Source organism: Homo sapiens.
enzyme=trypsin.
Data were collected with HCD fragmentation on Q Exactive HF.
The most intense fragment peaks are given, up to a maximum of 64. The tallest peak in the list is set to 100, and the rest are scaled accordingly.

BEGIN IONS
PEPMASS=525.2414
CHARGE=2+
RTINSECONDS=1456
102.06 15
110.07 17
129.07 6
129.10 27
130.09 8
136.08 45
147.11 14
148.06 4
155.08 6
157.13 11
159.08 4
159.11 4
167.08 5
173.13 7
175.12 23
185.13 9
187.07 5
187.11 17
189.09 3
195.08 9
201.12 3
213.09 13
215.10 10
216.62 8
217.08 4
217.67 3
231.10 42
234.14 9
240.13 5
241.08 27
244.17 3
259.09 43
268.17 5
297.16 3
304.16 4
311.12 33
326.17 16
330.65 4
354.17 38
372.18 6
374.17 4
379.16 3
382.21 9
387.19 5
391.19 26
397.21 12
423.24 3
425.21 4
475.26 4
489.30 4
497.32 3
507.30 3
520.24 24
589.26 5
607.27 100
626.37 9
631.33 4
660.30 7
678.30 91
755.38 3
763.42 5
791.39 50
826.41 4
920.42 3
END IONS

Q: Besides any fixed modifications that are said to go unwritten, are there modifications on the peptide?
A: Negative.

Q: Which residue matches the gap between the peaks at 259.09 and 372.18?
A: The spacing of 113.09 matches leucine or isoleucine (L/I), whose residue mass is 113.08.

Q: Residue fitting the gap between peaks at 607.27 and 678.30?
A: For a gap of 71.03, the match is alanine (A), with residue mass 71.04.

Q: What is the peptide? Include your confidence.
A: EELASESER (99%)

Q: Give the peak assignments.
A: 175.12 [y1 +R]; 304.16 [y2 +E]; 391.19 [y3 +S]; 520.24 [y4 +E]; 607.27 [y5 +S]; 678.30 [y6 +A]; 791.39 [y7 +L]; 259.09 [b2 +EE]; 372.18 [b3 +L]; 374.17 [y3-17]; 589.26 [y5-18]; 660.30 [y6-18]; 330.65 [y6-18^2]; 387.19 [y7-18^2]; 241.08 [b2-18]; 354.17 [b3-18]; 425.21 [b4-18]; 102.06 [a1]; 231.10 [a2]; 157.13 [int(LA-28)]; 159.08 [int(AS)]; 185.13 [int(LA)]; 189.09 [int(SE-28)]; 217.08 [int(SE)]